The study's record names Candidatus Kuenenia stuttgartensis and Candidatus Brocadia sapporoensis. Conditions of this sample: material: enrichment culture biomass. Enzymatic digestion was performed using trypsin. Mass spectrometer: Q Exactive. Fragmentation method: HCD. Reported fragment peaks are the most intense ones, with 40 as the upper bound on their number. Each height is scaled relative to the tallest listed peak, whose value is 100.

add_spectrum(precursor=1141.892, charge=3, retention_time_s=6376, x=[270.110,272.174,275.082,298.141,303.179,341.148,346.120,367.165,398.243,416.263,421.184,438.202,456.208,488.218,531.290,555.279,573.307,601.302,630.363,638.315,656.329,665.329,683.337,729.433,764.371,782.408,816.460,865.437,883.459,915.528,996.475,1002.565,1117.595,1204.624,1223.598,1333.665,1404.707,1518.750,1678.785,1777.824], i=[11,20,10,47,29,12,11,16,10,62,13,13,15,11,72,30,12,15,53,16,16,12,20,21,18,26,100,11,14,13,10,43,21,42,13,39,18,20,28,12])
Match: VQPEASAVTPDGAFLYVC(+57.02)NAESDSVSVVDIQR
Certainty: 99%
Alternative assignments: none found
Mods: carbamidomethylation on C18
Elemental formula: C147H231N39O53S
Intensity explained: 84%
Bonds covered: 18 of 31
Identified fragments:
303.179	y2 +QR
416.263	y3 +I
531.290	y4 +D
630.363	y5 +V
729.433	y6 +V
816.460	y7 +S
915.528	y8 +V
1002.565	y9 +S
1117.595	y10 +D
1204.624	y11 +S
1333.665	y12 +E
1404.707	y13 +A
1518.750	y14 +N
1678.785	y15 +C(+57.02)
683.337	b7
782.408	b8 +V
883.459	b9 +T
1223.598	b13
665.329	b7-18
865.437	b9-18
270.110	internal-PDG
275.082	internal-C(+57.02)N
298.141	internal-PEA
341.148	internal-PDGA
346.120	internal-C(+57.02)NA
456.208	internal-PEASA
488.218	internal-PDGAF
555.279	internal-PEASAV
601.302	internal-PDGAFL